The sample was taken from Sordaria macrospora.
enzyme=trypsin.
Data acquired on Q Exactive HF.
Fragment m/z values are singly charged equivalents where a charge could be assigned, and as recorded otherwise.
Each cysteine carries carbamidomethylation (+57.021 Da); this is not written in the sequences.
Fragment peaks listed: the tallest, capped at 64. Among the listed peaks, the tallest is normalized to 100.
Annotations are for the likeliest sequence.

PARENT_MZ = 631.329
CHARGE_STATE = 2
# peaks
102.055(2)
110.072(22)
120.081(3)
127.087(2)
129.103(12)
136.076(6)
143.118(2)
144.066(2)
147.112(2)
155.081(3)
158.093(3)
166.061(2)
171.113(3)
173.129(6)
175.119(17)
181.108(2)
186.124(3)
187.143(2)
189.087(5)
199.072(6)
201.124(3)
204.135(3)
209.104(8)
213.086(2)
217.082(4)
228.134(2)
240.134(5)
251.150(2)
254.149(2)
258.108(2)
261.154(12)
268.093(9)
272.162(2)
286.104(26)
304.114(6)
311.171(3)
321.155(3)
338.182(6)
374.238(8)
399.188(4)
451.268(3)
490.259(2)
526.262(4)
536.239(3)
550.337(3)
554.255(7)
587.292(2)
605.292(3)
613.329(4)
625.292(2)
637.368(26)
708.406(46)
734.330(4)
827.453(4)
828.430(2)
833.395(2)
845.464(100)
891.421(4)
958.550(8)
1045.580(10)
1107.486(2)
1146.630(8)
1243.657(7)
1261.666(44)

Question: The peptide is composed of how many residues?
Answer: Its length is 11 residues.

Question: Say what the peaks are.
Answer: 110.072 (imm H), 136.076 (imm Y), 158.093 (y1-17), 173.129 (internal SI-28), 175.119 (y1), 181.108 (internal HA-28), 189.087 (a2), 199.072 (b2-18), 201.124 (internal SI), 209.104 (internal HA), 217.082 (b2), 251.150 (internal IH), 286.104 (b3-18), 304.114 (b3), 321.155 (y2-17), 338.182 (y2), 399.188 (b4-18), 451.268 (y3), 526.262 (a5), 550.337 (y4), 554.255 (b5), 625.292 (b6), 637.368 (y5), 708.406 (y6), 827.453 (y7-18), 828.430 (y7-17), 845.464 (y7), 958.550 (y8), 1045.580 (y9), 1146.630 (y10)

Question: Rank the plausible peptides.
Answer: DTSIHASVIYR 99%

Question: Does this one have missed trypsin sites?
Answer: It has none.

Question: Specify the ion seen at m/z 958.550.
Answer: The peak at m/z 958.550 belongs to y8, i.e. the last 8 residues (IHASVIYR), charge 1+.

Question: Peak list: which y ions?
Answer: y1, y2, y3, y4, y5, y6, y7, y8, y9 and y10.

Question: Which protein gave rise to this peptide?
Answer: S-adenosyl-L-methionine-dependent methyltransferase (SMACR_06301, A0A8S8Z9E5), residues 365 to 375.